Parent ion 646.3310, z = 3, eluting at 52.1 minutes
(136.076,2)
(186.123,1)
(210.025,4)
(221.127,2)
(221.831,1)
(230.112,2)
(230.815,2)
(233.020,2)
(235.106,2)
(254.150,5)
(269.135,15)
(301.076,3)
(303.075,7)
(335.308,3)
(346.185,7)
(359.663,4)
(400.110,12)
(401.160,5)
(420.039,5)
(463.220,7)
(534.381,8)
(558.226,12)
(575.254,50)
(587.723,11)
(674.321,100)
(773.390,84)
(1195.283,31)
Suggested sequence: LDYALFTSPGVVVNDNGR
Assignment confidence: fairly confident
PTMs: none | Mass error: +1.1 ppm | Cleavages seen: 5 of 17 | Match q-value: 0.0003 | Residues whose order the peaks leave open: L1-A4, L5-V11, N14-D15, N16-R18
Fragment assignments: y6 = 674.321; y7 = 773.390; y5 = 575.254; y5-17 = 558.226; y3 = 346.185; b4 = 463.220; internal-PGV = 254.150; Imm-Y = 136.076

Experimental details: Digested with trypsin. Which instrument? Q Exactive.